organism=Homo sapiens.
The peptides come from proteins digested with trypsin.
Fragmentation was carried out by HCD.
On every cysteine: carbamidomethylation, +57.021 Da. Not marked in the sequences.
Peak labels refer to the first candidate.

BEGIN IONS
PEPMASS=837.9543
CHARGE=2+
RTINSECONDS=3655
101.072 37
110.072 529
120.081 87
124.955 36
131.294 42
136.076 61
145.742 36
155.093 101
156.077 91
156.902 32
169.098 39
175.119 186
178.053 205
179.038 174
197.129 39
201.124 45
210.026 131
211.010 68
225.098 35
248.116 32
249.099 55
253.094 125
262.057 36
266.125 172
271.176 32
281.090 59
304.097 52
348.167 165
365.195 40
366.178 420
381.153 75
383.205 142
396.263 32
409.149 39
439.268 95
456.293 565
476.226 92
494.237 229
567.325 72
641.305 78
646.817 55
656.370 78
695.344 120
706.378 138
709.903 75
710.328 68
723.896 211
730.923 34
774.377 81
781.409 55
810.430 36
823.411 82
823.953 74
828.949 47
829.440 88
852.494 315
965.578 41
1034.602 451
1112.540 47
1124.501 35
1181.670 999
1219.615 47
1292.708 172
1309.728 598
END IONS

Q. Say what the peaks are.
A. 101.072 (Q immonium) | 110.072 (H immonium) | 120.081 (F immonium) | 169.098 (int. PA) | 175.119 (y1) | 197.129 (int. PV) | 201.124 (a2) | 225.098 (int. DH-28) | 253.094 (int. DH) | 266.125 (int. HQ) | 271.176 (y2-17) | 348.167 (b3-18) | 366.178 (b3) | 381.153 (int. DHQ) | 439.268 (y4-17) | 456.293 (y4) | 476.226 (b4-18) | 494.237 (b4) | 567.325 (y5-18) | 641.305 (b5) | 656.370 (y6) | 710.328 (b6) | 723.896 (y13^2) | 781.409 (y14^2) | 823.411 (b7) | 828.949 (prec-18^2) | 829.440 (prec-17^2) | 852.494 (y8) | 965.578 (y9) | 1034.602 (y10) | 1181.670 (y11) | 1219.615 (b11) | 1292.708 (y12-17) | 1309.728 (y12)

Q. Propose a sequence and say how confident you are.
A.
  LDHQFS(-h2o)LPVAEPALR (confidence 90%)

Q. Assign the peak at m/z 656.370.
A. The identity of the m/z 656.370 peak is y6: the last 6 residues (AEPALR), charge 1+.

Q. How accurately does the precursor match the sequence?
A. Expected m/z 837.9517; deviation +3.0 ppm.